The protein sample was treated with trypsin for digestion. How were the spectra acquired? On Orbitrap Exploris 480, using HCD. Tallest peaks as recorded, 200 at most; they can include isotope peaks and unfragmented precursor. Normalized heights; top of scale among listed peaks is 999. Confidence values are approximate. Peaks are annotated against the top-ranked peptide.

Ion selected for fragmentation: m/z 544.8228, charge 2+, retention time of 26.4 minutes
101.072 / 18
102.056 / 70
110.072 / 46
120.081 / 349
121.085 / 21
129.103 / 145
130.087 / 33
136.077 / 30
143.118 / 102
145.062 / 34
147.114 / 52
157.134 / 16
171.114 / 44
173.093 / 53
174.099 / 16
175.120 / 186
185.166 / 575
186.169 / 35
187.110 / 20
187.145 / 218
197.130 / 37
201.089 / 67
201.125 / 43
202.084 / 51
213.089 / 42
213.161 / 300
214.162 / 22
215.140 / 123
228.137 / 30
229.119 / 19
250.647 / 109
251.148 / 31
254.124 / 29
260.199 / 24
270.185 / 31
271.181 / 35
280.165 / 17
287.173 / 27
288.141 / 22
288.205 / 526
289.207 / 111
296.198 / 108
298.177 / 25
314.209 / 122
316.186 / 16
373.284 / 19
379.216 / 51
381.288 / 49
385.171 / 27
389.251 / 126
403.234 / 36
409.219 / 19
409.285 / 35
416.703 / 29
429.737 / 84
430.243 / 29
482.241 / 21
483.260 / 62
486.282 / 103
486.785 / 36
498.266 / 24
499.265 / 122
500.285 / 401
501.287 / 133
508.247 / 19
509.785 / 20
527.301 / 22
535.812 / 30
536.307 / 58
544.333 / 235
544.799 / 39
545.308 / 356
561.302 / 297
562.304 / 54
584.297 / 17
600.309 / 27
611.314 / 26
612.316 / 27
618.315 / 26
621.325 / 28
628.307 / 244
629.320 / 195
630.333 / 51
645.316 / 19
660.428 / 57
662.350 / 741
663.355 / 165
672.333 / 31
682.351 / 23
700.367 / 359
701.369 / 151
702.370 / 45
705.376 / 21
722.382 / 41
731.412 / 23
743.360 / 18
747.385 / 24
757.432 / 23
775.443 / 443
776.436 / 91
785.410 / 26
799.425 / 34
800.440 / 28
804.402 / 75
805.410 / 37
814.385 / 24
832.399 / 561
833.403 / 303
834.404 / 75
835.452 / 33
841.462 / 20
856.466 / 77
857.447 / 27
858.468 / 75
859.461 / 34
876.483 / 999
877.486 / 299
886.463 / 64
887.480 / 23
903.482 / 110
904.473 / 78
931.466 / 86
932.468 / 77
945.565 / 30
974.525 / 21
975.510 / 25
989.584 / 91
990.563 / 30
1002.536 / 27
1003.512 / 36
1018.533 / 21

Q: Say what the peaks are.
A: 175.120 is y_1; 185.166 is a_2; 186.169 is a_2 isotope; 187.145 is LT-CO internal; 197.130 is LT-H2O internal; 213.161 is b_2; 214.162 is b_2 isotope; 215.140 is LT internal; 271.181 is y_2-NH3; 288.205 is y_2; 289.207 is y_2 isotope; 296.198 is b_3-H2O; 298.177 is TLT-H2O internal; 314.209 is b_3; 316.186 is TLT internal; 379.216 is y_7-H2O^2+; 389.251 is y_3; 409.285 is b_4-H2O; 429.737 is y_8-H2O^2+; 430.243 is y_8-H2O^2+ isotope; 486.282 is y_9-H2O^2+; 486.785 is y_9-H2O^2+ isotope; 535.812 is prec-H2O^2+; 536.307 is prec-NH3^2+; 561.302 is y_5; 562.304 is y_5 isotope; 662.350 is y_6; 663.355 is y_6 isotope; 858.468 is y_8-H2O; 859.461 is y_8-NH3; 876.483 is y_8; 877.486 is y_8 isotope

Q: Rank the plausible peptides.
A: VLTLTGDTLR (prob. 0.99)
Probably mixed in: NRIDEFGVAEPDIR, 3+, precursor 544.28. Ions: 403.234 is y_3; 499.265 is b_4; 500.285 is y_4; 628.307 is b_5; 700.367 is y_6; 832.399 is b_7; 931.466 is b_8